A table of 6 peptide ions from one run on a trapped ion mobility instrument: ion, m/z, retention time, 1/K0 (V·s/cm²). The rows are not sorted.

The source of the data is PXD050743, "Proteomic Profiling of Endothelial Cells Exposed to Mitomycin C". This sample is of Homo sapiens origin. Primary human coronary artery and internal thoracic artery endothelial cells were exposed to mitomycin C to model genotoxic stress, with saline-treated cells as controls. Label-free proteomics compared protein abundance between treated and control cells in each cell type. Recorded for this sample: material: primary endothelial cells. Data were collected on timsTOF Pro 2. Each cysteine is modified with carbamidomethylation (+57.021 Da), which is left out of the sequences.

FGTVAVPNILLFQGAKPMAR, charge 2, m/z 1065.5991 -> 1/K0 1.317, RT 56.4 min
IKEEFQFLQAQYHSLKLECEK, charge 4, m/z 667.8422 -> 1/K0 0.885, RT 38.8 min
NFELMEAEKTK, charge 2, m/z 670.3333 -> 1/K0 0.979, RT 20.8 min
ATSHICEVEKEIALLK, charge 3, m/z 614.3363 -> 1/K0 0.912, RT 36.5 min
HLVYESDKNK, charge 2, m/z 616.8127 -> 1/K0 0.922, RT 6.5 min
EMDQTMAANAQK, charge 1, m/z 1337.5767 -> 1/K0 1.549, RT 9.4 min